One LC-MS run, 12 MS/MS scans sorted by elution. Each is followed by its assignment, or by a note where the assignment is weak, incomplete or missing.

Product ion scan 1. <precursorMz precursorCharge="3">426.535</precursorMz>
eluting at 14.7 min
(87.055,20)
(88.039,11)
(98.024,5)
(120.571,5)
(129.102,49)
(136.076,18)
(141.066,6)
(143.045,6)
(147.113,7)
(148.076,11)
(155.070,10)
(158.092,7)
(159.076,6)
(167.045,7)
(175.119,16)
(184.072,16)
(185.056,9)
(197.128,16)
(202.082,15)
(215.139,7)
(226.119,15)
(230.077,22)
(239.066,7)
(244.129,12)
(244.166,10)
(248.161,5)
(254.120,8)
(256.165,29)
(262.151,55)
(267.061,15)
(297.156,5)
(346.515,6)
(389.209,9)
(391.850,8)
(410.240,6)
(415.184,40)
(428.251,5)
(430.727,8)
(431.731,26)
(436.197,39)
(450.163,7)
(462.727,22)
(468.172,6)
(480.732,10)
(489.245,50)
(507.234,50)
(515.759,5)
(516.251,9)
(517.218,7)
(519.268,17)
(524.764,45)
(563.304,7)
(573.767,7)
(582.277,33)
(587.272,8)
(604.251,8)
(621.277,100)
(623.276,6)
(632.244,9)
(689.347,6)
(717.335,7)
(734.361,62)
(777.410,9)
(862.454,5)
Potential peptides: none found

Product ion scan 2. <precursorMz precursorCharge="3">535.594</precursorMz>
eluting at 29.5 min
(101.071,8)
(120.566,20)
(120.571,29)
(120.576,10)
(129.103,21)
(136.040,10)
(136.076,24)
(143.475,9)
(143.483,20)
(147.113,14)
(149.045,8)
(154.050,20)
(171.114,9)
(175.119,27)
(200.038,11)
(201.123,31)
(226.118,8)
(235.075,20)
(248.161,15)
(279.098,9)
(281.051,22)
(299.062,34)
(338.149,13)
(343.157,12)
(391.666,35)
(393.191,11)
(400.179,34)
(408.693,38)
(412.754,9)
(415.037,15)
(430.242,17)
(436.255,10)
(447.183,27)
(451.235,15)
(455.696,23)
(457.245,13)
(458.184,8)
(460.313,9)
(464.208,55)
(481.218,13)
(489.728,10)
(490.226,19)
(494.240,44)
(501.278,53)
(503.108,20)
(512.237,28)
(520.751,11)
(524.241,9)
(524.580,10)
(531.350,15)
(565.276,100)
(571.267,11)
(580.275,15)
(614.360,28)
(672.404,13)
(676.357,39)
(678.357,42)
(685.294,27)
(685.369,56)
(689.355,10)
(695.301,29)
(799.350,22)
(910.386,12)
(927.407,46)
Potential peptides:
1) (+26)-C(cam)RDLNNQLATAM(ox)R (medium, 70%)
Annotation: y1 +R (175.12), y3 +AM(ox) (393.19), y4 +T (494.24), y5 +A (565.28), y6 +L (678.36), b2 +(+26)-C(cam)R (343.16), b3 +D (458.18), b4 +L (571.27), b6 +NN (799.35), b6²⁺ (400.18), b7 +Q (927.41), b7²⁺ (464.21), b8²⁺ +L (520.75), y4-CH4SO (430.24), y5-CH4SO (501.28), y6-CH4SO (614.36), b6-NH3²⁺ (391.67), b7-NH3 (910.39), b7-NH3²⁺ (455.70), b8-NH3²⁺ (512.24), imm. Q (101.07)

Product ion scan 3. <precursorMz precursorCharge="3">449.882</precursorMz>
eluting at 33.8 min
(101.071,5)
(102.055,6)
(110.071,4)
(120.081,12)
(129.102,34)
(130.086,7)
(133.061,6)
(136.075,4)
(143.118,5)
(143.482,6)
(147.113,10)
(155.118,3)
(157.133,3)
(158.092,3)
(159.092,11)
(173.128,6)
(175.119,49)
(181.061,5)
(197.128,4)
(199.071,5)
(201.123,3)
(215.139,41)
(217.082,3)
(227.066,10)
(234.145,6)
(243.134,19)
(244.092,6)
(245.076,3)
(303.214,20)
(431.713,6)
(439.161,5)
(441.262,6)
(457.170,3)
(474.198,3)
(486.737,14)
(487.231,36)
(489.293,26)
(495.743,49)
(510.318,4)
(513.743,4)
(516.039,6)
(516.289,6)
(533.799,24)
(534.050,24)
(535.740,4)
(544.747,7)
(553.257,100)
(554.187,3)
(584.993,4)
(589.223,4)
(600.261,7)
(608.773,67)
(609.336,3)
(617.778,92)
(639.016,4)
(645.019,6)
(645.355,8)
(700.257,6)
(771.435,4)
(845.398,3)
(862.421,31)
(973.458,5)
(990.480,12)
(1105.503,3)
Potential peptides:
1) IEDQD(-h2o)EFWKR (low, 55%)
2) IEDQDE(-h2o)FWKR (very low, 35%)
Annotation, taking the likeliest candidate: y1 +R (175.12), y2 +K (303.21), y3 +W (489.29), y6 +D(-h2o)EF (862.42), y6²⁺ (431.71), y7 +Q (990.48), y7²⁺ (495.74), y8 +D (1105.50), y8²⁺ (553.26), y9²⁺ +E (617.78), b2 +IE (243.13), y1-NH3 (158.09), y6-NH3 (845.40), y7-NH3 (973.46), y7-H2O²⁺ (486.74), y7-NH3²⁺ (487.23), y8-NH3²⁺ (544.75), y9-H2O²⁺ (608.77), a2 (215.14), internal D(-h2o)E-CO (199.07), internal ED-CO (217.08), internal D(-h2o)E (227.07), internal DQ (244.09), internal ED (245.08), imm. Q (101.07), imm. E (102.06), imm. F (120.08), imm. W (159.09)

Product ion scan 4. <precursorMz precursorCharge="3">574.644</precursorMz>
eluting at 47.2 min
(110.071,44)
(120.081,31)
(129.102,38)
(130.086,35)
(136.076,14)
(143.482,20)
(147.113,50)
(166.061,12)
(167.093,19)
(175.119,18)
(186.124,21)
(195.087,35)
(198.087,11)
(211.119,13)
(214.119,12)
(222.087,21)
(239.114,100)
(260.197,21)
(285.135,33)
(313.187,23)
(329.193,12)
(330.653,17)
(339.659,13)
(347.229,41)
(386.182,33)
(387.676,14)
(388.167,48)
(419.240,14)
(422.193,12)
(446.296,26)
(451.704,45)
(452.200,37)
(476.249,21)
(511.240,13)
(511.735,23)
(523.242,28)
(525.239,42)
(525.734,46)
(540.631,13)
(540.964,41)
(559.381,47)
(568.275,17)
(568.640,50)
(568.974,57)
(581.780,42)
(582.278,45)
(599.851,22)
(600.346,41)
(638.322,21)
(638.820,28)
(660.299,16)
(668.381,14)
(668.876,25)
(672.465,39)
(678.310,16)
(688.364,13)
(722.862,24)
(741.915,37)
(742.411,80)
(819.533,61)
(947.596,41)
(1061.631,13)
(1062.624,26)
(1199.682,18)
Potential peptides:
1) THFHHN(deam)QFIIVSLK (low, 50%)
2) THFHHNQFIIVSLK with an M+1 precursor (low, 40%)
3) THFHHNQ(deam)FIIVSLK (very low, 10%)
Annotation, taking the likeliest candidate: y1 +K (147.11), y2 +L (260.20), y3 +S (347.23), y4 +V (446.30), y5 +I (559.38), y6 +I (672.47), y7 +F (819.53), y8 +Q (947.60), y9 +N(deam) (1062.62), y10 +H (1199.68), y10²⁺ (600.35), y11²⁺ +H (668.88), y12²⁺ +F (742.41), y13³⁺ +H (540.96), b2 +TH (239.11), b3 +F (386.18), b4 +H (523.24), b5 +H (660.30), b5²⁺ (330.65), b6²⁺ +N(deam) (388.17), b7²⁺ +Q (452.20), b8²⁺ +F (525.73), b9²⁺ +I (582.28), b10²⁺ +I (638.82), y1-H2O (129.10), y1-NH3 (130.09), b12-H2O²⁺ (722.86), a2 (211.12), prec-H2O³⁺ (568.64), prec-NH3³⁺ (568.97), internal HF (285.14), internal HFH (422.19), imm. H (110.07), imm. F (120.08)

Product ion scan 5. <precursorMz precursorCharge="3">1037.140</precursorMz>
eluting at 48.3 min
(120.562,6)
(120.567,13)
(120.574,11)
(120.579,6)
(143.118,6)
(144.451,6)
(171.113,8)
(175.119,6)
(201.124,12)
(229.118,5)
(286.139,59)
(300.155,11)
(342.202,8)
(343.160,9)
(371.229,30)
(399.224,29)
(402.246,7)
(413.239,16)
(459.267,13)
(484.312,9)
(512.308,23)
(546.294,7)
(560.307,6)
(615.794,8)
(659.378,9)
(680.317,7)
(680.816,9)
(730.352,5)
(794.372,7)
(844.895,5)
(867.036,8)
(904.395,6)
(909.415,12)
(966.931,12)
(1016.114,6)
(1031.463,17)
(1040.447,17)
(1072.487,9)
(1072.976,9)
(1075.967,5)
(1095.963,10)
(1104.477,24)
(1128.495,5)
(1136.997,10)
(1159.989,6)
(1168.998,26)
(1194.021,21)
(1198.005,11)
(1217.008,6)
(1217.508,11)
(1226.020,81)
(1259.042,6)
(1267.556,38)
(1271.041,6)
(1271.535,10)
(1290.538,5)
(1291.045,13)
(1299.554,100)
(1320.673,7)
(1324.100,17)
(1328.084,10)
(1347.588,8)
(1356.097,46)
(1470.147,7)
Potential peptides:
1) VADILFNEQM(ox)DETEVEERNEQD(cam)VQR (very low, 25%)
2) VADILFNEQM(ox)DETEVEERNE(cam)QDVQR (very low, 20%)
3) VADILFNEQM(ox)DETEVEE(cam)RNEQDVQR (very low, 20%)
Annotation, taking the likeliest candidate: y1 +R (175.12), y3 +VQ (402.25), y9²⁺ (615.79), y10²⁺ +E (680.32), y12²⁺ +EV (794.37), y13²⁺ +T (844.90), y14²⁺ +E (909.42), y15²⁺ +D (966.93), y16²⁺ +M(ox) (1040.45), y17²⁺ +Q (1104.48), y18²⁺ +E (1169.00), y19²⁺ +N (1226.02), y20²⁺ +F (1299.55), y21²⁺ +L (1356.10), y23²⁺ +DI (1470.15), b2 +VA (171.11), b3 +D (286.14), b4 +I (399.22), b5 +L (512.31), b6 +F (659.38), y17-NH3²⁺ (1095.96), y18-CH4SO²⁺ (1137.00), y18-H2O²⁺ (1159.99), y19-CH4SO²⁺ (1194.02), y19-H2O²⁺ (1217.01), y19-NH3²⁺ (1217.51), y20-CH4SO²⁺ (1267.56), y20-H2O²⁺ (1290.54), y20-NH3²⁺ (1291.05), y21-CH4SO²⁺ (1324.10), y21-NH3²⁺ (1347.59), a2 (143.12), a4 (371.23), a5 (484.31), prec-NH3³⁺ (1031.46), internal DI-CO (201.12), internal DI (229.12), internal ADI (300.16), internal DIL (342.20), internal ADIL (413.24), y10²⁺ 13C (680.82)

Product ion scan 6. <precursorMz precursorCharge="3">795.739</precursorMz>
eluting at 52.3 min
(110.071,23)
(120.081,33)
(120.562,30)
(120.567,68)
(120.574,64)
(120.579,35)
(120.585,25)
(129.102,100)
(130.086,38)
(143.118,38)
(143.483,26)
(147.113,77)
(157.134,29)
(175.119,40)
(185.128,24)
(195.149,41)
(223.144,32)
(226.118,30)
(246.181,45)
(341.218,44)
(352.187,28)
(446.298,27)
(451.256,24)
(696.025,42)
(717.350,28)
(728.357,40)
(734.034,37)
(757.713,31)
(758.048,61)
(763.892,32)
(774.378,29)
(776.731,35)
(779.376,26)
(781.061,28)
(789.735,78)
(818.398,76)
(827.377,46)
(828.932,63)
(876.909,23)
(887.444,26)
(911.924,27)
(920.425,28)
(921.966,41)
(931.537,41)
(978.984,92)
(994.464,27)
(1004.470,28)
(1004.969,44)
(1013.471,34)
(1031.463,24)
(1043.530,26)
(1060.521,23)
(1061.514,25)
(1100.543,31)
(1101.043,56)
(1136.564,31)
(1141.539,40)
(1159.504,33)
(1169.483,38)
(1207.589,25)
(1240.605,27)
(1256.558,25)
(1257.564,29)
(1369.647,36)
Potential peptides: no confident match

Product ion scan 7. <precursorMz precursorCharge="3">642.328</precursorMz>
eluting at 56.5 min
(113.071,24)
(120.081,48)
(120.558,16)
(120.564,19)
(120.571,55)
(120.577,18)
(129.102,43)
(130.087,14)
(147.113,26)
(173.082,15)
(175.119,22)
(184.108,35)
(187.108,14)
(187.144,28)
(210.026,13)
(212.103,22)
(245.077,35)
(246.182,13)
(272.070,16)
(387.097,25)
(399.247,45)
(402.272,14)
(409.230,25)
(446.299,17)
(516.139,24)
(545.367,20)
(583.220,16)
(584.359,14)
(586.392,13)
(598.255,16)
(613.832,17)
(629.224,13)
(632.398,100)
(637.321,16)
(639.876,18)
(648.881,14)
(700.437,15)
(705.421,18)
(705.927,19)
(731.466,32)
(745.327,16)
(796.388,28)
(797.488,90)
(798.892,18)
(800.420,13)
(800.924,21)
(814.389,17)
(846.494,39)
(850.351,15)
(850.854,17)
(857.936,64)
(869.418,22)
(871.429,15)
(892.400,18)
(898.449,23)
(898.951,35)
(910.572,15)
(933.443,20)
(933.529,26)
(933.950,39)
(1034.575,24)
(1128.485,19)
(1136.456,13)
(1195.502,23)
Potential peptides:
1) EC(cam)DE(-h2o)LEEKLPNAIAALK (very low, 35%)
2) EC(cam)D(-h2o)ELEEKLPNAIAALK (very low, 25%)
3) E(-h2o)C(cam)DELEEKLPNAIAALK (very low, 15%)
4) EC(cam)DELE(-h2o)EKLPNAIAALK (very low, 10%)
Annotation, taking the likeliest candidate: y1 +K (147.11), y4 +AAL (402.27), y6 +AI (586.39), y7 +N (700.44), y8 +P (797.49), y8²⁺ (399.25), y9 +L (910.57), y11²⁺ +EK (584.36), y12²⁺ +E (648.88), y13²⁺ +L (705.42), b4 (516.14), b5 +L (629.22), b9 (1128.49), y1-H2O (129.10), y1-NH3 (130.09), y12-H2O²⁺ (639.88), b2-H2O (272.07), b3-H2O (387.10), y13²⁺ 13C (705.93)

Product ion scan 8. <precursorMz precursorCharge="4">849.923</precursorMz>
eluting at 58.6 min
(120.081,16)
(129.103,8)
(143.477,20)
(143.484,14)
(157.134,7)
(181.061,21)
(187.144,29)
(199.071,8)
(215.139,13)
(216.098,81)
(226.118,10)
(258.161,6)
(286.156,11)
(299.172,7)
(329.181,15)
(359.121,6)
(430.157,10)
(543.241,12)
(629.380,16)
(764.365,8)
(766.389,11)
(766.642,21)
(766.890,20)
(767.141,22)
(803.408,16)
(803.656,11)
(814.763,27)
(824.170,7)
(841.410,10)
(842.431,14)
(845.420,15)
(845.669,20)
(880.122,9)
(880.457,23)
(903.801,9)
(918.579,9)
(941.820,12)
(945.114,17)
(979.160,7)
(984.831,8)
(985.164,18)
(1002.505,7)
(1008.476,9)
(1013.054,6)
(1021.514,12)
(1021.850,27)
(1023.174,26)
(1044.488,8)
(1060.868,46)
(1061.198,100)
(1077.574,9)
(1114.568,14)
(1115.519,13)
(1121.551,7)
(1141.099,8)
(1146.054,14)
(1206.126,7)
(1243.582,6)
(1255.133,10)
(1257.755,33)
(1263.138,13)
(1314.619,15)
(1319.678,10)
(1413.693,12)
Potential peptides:
1) SQLDENAIDEQESYRNM(ox)VPEIGKNLFLVK with an M+1 precursor (low, 45%)
2) SQLDEN(deam)AIDEQESYRNM(ox)VPEIGKNLFLVK (very low, 35%)
3) SQLDENAIDEQESYRN(deam)M(ox)VPEIGKNLFLVK (very low, 10%)
Annotation, taking the likeliest candidate: y8 (918.58), y11 +PEI (1257.76), y11²⁺ (629.38), y19²⁺ (1141.10), y21²⁺ +DE (1263.14), y21³⁺ (842.43), y22²⁺ +I (1319.68), y22³⁺ (880.12), y23³⁺ +A (903.80), y24³⁺ +N (941.82), y25³⁺ +E (984.83), y26³⁺ +D (1023.17), y27³⁺ +L (1060.87), b2 +SQ (216.10), b3 +L (329.18), y1-H2O (129.10), b2-NH3 (199.07), prec-NH3⁴⁺ (845.42), internal NAI (299.17), internal DEN (359.12), internal DENA (430.16), imm. F (120.08), prec-NH3⁴⁺ 13C (845.67), y22³⁺ 13C (880.46), y25³⁺ 13C (985.16), y27³⁺ 13C (1061.20)

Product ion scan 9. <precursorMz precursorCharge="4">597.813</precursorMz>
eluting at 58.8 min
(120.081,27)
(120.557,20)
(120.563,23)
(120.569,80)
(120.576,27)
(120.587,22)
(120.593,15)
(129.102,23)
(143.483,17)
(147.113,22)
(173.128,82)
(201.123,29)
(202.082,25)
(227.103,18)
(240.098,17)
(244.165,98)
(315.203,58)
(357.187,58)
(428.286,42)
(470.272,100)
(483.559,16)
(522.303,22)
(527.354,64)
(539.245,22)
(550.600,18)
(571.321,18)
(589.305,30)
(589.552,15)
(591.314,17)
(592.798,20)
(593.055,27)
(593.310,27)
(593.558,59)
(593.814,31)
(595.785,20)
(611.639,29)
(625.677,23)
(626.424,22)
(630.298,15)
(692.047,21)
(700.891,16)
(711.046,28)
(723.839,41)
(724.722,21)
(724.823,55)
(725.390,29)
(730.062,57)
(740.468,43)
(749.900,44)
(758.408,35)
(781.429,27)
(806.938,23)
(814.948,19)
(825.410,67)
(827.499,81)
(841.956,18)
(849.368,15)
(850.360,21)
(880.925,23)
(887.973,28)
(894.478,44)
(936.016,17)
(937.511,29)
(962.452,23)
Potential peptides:
1) RAEIEPEIDLSNGLSNVVIAPK and an aluminium ion in place of three protons (+23.958 Da), position not fixed by the fragments (fairly high, 90%)
Annotation: y1 +K (147.11), y2 +P (244.17), y3 +A (315.20), y4 +I (428.29), y5 +V (527.35), y6 +V (626.42), y7 +N (740.47), y8 +S (827.50), b3 +RAE (357.19), b4 +I (470.27), b7 +E(al)PE (849.37), b8 +I (962.45), b9²⁺ +D (539.25), b10²⁺ +L (595.79), y1-H2O (129.10), b11-H2O²⁺ (630.30), prec-H2O⁴⁺ (593.31), prec-NH3⁴⁺ (593.56), prec-NH3⁴⁺ 13C (593.81)

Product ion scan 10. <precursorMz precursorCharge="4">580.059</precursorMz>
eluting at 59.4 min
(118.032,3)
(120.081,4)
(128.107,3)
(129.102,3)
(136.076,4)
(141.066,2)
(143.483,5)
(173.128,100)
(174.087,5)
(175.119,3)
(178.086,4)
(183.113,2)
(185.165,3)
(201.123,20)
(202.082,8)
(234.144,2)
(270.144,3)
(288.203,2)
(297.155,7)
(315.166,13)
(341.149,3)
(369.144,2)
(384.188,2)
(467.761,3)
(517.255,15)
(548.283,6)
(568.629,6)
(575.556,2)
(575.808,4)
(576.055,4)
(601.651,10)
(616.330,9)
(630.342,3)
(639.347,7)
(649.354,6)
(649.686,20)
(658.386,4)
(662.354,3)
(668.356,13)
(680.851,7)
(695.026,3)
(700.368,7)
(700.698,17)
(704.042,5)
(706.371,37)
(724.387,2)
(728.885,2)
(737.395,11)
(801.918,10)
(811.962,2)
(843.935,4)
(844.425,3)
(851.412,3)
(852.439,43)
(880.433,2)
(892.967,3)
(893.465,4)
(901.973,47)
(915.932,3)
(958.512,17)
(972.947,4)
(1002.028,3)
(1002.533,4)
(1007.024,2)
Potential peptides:
1) SLNSIVTELENK(cam)RIDWQSK (low, 50%)
2) SLNSIVTELENKRID(cam)WQSK (very low, 20%)
Annotation, taking the likeliest candidate: y2 +SK (234.14), y4 +WQ (548.28), y9²⁺ (616.33), y10²⁺ +E (680.85), y11²⁺ +L (737.40), y12²⁺ +E (801.92), y13²⁺ +T (852.44), y13³⁺ (568.63), y14²⁺ +V (901.97), y14³⁺ (601.65), y15²⁺ +I (958.51), y15³⁺ (639.35), y16²⁺ +S (1002.03), y16³⁺ (668.36), y17³⁺ +N (706.37), b2 +SL (201.12), b3 +N (315.17), y1-H2O (129.10), y11-NH3²⁺ (728.89), y14-H2O²⁺ (892.97), y14-NH3²⁺ (893.47), b2-H2O (183.11), b3-H2O (297.16), b4-H2O (384.19), a2 (173.13), prec-H2O⁴⁺ (575.56), prec-NH3⁴⁺ (575.81), internal NS-CO (174.09), internal NS (202.08), prec-NH3⁴⁺ 13C (576.06), y16²⁺ 13C (1002.53)

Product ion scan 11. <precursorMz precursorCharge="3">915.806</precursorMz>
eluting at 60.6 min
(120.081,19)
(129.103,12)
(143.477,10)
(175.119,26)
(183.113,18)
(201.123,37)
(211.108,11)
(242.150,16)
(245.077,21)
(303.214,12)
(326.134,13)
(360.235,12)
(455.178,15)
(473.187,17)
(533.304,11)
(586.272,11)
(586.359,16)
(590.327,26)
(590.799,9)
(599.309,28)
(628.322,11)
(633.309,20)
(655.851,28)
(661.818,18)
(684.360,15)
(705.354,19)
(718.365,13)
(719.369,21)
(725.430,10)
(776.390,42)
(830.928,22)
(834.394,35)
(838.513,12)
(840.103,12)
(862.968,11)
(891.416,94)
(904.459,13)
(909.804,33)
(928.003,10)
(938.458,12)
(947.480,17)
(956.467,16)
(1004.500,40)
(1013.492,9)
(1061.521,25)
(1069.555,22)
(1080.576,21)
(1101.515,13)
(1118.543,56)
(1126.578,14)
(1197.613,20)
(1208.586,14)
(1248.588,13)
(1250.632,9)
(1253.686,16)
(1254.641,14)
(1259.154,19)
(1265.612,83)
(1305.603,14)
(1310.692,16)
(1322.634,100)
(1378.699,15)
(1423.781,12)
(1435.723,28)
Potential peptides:
1) EVDEINKQLQLLGFNIDADTEK(cam)R (low, 45%)
2) EVDEINKQLQLLGFNIDADTE(cam)KR (very low, 15%)
3) EVDEINKQLQLLGFNIDAD(cam)TEKR (very low, 15%)
Annotation, taking the likeliest candidate: y1 +R (175.12), y2 +K(cam) (360.24), y4 +TE (590.33), y5 +D (705.35), y6 +A (776.39), y7 +D (891.42), y8 +I (1004.50), y9 +N (1118.54), y10 +F (1265.61), y10²⁺ (633.31), y11 +G (1322.63), y11²⁺ (661.82), y12 +L (1435.72), y12²⁺ (718.37), y18²⁺ (1080.58), y21²⁺ +DEI (1259.15), b4 (473.19), b5 +I (586.27), b8 +NKQ (956.47), b9 +L (1069.56), b10 +Q (1197.61), b10²⁺ (599.31), b11 +L (1310.69), b11²⁺ (655.85), b12 +L (1423.78), b16²⁺ (928.00), y9-NH3 (1101.52), y10-NH3 (1248.59), y11-NH3 (1305.60), y21-NH3²⁺ (1250.63), b2-H2O (211.11), b3-H2O (326.13), b4-H2O (455.18), b8-H2O (938.46), b10-NH3²⁺ (590.80), a2 (201.12), prec-H2O³⁺ (909.80), internal QL (242.15), internal DE (245.08), imm. F (120.08)

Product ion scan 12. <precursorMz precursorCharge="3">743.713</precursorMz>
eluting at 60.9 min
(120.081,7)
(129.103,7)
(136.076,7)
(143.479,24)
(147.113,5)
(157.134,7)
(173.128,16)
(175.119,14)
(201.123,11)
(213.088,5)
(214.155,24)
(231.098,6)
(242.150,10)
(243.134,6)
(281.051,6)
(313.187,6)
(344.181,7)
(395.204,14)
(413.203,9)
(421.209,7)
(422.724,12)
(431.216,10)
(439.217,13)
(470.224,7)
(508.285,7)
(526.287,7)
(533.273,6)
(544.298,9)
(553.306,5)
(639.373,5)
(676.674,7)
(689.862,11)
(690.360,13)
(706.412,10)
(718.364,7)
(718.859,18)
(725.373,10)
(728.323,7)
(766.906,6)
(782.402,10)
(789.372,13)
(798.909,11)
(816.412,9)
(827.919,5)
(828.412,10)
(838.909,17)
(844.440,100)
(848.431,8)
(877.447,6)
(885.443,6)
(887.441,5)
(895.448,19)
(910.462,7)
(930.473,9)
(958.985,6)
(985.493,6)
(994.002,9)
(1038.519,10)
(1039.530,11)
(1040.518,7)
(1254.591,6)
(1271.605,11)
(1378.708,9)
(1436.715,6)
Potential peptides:
1) AIQYVFAPDVM(ox)EK(cm)DFLLR (very low, 30%)
Annotation: y1 +R (175.12), y11 (1436.72), y11²⁺ (718.86), y13²⁺ +FA (827.92), y14²⁺ +V (877.45), y15²⁺ +Y (958.99), b3 +AIQ (313.19), a2 (157.13), imm. F (120.08), imm. Y (136.08)

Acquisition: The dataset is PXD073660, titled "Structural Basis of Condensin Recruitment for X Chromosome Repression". The analysed material came from Caenorhabditis elegans. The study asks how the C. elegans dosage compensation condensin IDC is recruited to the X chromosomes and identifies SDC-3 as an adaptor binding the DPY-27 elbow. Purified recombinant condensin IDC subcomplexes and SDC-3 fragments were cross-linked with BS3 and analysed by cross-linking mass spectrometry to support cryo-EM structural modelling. Sample conditions: treatment: BS3 cross-linking; dose: 0.5 mM BS3; extract: in-gel trypsin digest of cross-linked bands. Digestion was done with trypsin. Spectrometer: Orbitrap Ascend.